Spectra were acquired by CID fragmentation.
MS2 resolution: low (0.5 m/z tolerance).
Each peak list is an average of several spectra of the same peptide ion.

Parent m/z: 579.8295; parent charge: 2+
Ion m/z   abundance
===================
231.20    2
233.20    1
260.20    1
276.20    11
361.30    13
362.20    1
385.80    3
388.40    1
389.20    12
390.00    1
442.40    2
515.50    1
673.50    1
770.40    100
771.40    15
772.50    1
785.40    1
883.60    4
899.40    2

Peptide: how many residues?
A total of 11 residues.

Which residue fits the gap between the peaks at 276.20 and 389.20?
Gap of 113.00 observed, consistent with residue mass 113.08 for leucine or isoleucine (L/I).

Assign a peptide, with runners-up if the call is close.
AGFIPANLDLK
Estimated confidence: 0.99
Also possible: none close

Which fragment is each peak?
y2 +LK 260.20, y7 770.40, y7++ 385.80, y8 +I 883.60, b3 +AGF 276.20, b4 +I 389.20, a4 361.30, y7 isotope 771.40

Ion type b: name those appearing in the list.
b3 and b4.

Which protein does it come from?
Cysteine synthase A (cysK, P0ABK5), residues 232 to 242.

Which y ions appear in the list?
y2, y7 and y8.

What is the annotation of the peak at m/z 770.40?
The peak at m/z 770.40 is assigned to y7, which represents the last 7 residues (PANLDLK), charge 1+.